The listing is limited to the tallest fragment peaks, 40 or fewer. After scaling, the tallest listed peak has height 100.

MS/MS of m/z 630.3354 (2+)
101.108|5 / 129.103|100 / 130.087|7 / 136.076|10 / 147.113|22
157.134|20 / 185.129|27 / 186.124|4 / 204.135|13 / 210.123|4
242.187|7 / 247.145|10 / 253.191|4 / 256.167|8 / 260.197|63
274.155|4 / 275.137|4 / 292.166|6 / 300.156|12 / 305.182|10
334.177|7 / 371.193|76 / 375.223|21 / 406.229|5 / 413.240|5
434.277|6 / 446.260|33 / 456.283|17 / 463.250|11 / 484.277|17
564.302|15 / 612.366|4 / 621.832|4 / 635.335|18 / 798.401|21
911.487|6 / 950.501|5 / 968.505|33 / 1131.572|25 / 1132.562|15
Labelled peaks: 101.108 (a1), 129.103 (y1-H2O), 130.087 (y1-NH3), 136.076 (imm. Y), 147.113 (y1), 186.124 (y2-H2O), 204.135 (y2), 274.155 (b2-H2O), 275.137 (b2-NH3), 292.166 (b2), 305.182 (y3), 334.177 (internal YGL), 406.229 (y4), 463.250 (y5), 564.302 (y6), 635.335 (y7), 798.401 (y8), 911.487 (y9), 950.501 (y10-H2O), 968.505 (y10), 1131.572 (y11)
Ranked matches:
- KYGLYATGTTGK: high
PTMs: none
Chemical formula: C57H90N14O18
Precursor mass error: +0.4 ppm
Matched intensity: 48%
Backbone bonds with an ion: 11 of 11
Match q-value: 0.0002
Precursor neutral mass: 1258.656 Da

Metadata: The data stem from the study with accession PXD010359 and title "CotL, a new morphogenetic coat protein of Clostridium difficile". Material from Clostridioides difficile 630 was analysed. The sample: strain: 630; material: spores; extract: total spore proteins, urea 8 M. For digestion, trypsin was used. Mass spectrometer: Q Exactive HF. Fragmentation method: HCD.